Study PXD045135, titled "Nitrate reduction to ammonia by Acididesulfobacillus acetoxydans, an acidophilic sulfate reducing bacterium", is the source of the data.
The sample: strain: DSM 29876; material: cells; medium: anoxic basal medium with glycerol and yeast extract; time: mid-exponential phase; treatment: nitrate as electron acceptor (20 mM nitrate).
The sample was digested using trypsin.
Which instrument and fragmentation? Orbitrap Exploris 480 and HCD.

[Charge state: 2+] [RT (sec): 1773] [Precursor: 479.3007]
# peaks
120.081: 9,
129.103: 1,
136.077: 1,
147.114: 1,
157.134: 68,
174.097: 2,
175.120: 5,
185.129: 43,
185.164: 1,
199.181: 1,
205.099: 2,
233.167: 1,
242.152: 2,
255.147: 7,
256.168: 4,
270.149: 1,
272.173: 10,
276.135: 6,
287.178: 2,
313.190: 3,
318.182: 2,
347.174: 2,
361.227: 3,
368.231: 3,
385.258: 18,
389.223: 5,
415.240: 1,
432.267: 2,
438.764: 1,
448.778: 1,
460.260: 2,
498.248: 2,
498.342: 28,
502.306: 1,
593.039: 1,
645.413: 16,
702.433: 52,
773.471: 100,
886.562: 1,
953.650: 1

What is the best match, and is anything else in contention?
1. ALAGFILPR	0.99

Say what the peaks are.
y1 175.120; y2 272.173; y3 385.258; y4 498.342; y5 645.413; y6 702.433; y7 773.471; y8 886.562; b2 185.129; b3 256.168; b4 313.190; b5 460.260; y2-NH3 255.147; y3-NH3 368.231; a2 157.134; internal-GF 205.099; internal-LAG 242.152; internal-AGF 276.135; internal-GFI 318.182; internal-LAGF 389.223; immonium F 120.081

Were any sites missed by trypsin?
No.

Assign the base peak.
m/z 773.471 is due to y7, that is, the last 7 residues (AGFILPR), charge 1+.

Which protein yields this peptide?
HEAT repeat protein (DEACI_2826, A0A8S0Y3U3), residues 285 to 293.

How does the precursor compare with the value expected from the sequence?
Using the theoretical m/z of 479.2976, one obtains an error of +6.4 ppm.